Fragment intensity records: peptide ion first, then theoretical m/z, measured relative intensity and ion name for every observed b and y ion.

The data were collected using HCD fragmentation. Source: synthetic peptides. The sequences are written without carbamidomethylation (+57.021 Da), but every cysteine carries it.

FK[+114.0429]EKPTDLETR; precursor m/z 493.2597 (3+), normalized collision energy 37
175.119=17 y1+, 259.650=2 y4++, 276.167=73 y2+, 372.706=1 b5++, 390.214=8 b2+
405.209=42 y3+, 416.214=25 y7++, 480.261=11 y8++, 518.293=67 y4+, 537.285=1 b8++
544.783=4 y9++, 633.320=50 y5+, 647.351=2 b4+, 665.852=9 y10++, 734.368=40 y6+
831.421=100 y7+, 959.516=10 y8+, 1088.558=8 y9+

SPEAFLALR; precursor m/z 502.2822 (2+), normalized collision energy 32
175.119=21 y1+, 185.092=38 b2+, 288.203=7 y2+, 310.200=1 y5++, 314.135=30 b3+
359.240=26 y3+, 385.172=12 b4+, 458.766=43 y8++, 472.324=35 y4+, 532.240=2 b5+
619.393=66 y5+, 690.430=100 y6+, 819.472=90 y7+, 829.445=2 b8+, 916.525=6 y8+

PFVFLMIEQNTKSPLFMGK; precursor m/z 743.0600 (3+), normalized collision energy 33
147.113=15 y1+, 204.134=22 y2+, 245.128=100 b2+, 335.175=21 y3+, 344.197=38 b3+
482.243=13 y4+, 491.265=21 b4+, 604.349=12 b5+, 690.353=8 y12++, 692.380=24 y6+
735.390=7 b6+, 746.895=14 y13++, 779.412=21 y7+, 812.415=17 y14++, 868.957=11 y15++
907.507=7 y8+, 942.492=15 y16++, 992.026=10 y17++, 1008.555=9 y9+, 1105.575=3 b9+
1122.598=9 y10+, 1250.656=3 y11+, 1379.699=11 y12+

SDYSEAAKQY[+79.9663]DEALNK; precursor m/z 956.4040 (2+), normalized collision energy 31
147.113=23 y1+, 203.066=9 b2+, 261.156=100 y2+, 366.130=20 b3+, 374.240=37 y3+
445.277=30 y4+, 453.162=11 b4+, 574.320=28 y5+, 582.204=10 b5+, 594.768=7 y9++
612.234=2 b10++, 630.287=6 y10++, 653.241=18 b6+, 665.806=28 y11++, 669.748=13 b11++
689.346=11 y6+, 724.278=16 b7+, 730.327=11 y12++, 734.269=18 b12++, 769.788=16 b13++
773.843=32 y13++, 852.373=6 b8+, 855.375=64 y14++, 912.888=2 y15++, 932.376=19 y7+
980.432=17 b9+, 1060.435=19 y8+, 1188.530=34 y9+, 1223.462=10 b10+, 1259.567=28 y10+
1330.604=23 y11+, 1338.489=23 b11+, 1459.646=3 y12+, 1467.531=11 b12+, 1538.568=20 b13+
1546.678=3 y13+, 1651.652=13 b14+

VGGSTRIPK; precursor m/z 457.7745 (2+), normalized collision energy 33
147.113=17 y1+, 157.097=13 b2+, 214.119=3 b3+, 244.166=23 y2+, 279.653=2 b6++
336.195=2 b7++, 351.219=3 y6++, 379.730=8 y7++, 408.240=21 y8++, 558.299=16 b6+
614.398=7 y5+, 671.383=13 b7+, 701.430=6 y6+, 758.452=30 y7+, 815.473=100 y8+

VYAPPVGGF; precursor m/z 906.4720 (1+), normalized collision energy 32
263.139=2 b2+, 334.176=2 b3+, 476.250=12 y5+, 573.303=100 y6+, 627.350=1 b6+
644.340=5 y7+, 684.372=2 b7+

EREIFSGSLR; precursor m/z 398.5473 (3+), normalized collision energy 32
175.119=21 y1+, 188.121=2 y3++, 260.148=2 y5++, 286.151=10 b2+, 288.203=10 y2+
375.235=18 y3+, 415.194=56 b3+, 432.257=61 y4+, 510.261=12 b9++, 519.289=100 y5+
528.278=72 b4+, 666.357=10 y6+, 675.346=15 b5+

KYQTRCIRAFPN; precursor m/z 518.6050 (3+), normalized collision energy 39
133.061=14 y1+, 230.114=42 y2+, 292.166=2 b2+, 377.182=3 y3+, 475.747=2 b7++
517.272=6 y8++, 553.798=6 b8++, 567.795=7 y9++, 589.317=5 b9++, 604.320=2 y5+
631.825=36 y10++, 662.851=8 b10++, 713.356=100 y11++, 717.404=2 y6+, 877.435=4 y7+

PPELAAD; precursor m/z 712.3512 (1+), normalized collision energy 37
134.045=8 y1+, 195.113=26 b2+, 205.082=16 y2+, 276.119=5 y3+, 324.155=100 b3+
389.203=9 y4+, 437.239=87 b4+, 508.277=79 b5+, 579.314=46 b6+, 615.298=42 y6+

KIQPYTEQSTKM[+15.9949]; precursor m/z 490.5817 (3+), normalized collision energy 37
166.053=41 y1+, 242.186=6 b2+, 294.148=80 y2+, 370.245=100 b3+, 395.196=37 y3+
467.298=44 b4+, 482.228=80 y4+, 610.286=24 y5+, 630.361=31 b5+, 731.409=22 b6+
739.329=11 y6+, 840.377=11 y7+, 860.451=13 b7+

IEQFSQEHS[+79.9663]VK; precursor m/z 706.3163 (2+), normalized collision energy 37
147.113=41 y1+, 243.134=100 b2+, 246.181=23 y2+, 371.193=64 b3+, 413.180=13 y3+
447.689=4 y7++, 518.261=22 b4+, 521.224=7 y8++, 550.238=15 y4+, 679.281=8 y5+
733.352=5 b6+, 894.372=40 y7+, 1041.440=32 y8+